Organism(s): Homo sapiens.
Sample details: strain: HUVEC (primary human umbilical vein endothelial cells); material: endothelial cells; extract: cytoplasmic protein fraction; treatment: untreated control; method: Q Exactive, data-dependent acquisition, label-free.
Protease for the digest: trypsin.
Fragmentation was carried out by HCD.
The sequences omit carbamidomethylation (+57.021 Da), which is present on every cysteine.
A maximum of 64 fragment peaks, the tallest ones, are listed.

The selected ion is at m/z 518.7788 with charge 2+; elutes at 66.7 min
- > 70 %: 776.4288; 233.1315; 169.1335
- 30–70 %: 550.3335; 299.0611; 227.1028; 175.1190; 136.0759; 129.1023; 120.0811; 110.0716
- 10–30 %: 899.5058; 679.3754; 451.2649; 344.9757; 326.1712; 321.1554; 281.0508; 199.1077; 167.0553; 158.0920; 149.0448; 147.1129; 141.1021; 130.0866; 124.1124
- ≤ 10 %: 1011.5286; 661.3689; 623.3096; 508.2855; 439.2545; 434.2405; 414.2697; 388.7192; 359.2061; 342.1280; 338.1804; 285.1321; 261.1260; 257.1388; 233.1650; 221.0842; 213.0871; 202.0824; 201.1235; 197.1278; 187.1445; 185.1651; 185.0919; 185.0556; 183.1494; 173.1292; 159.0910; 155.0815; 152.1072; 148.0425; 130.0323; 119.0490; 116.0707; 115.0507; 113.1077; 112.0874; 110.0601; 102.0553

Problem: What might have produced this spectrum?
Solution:
#1 M[Oxidation]LPEVLYR (99%)

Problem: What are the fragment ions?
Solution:
175.12 → y1+ +R
338.18 → y2+ +Y
451.26 → y3+ +L
550.33 → y4+ +V
679.38 → y5+ +E
776.43 → y6+ +P
388.72 → y6++
261.13 → b2+ +M[Oxidation]L
158.09 → y1-NH3+
321.16 → y2-NH3+
434.24 → y3-NH3+
661.37 → y5-H2O+
197.13 → b2-CH4SO+
233.13 → a2+
326.17 → PEV internal
439.25 → LPEV internal
102.06 → E immonium
112.09 → R-NH3 immonium
136.08 → Y immonium

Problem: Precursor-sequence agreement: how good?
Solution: With a calculated m/z of 518.7784, the error comes to +0.7 ppm.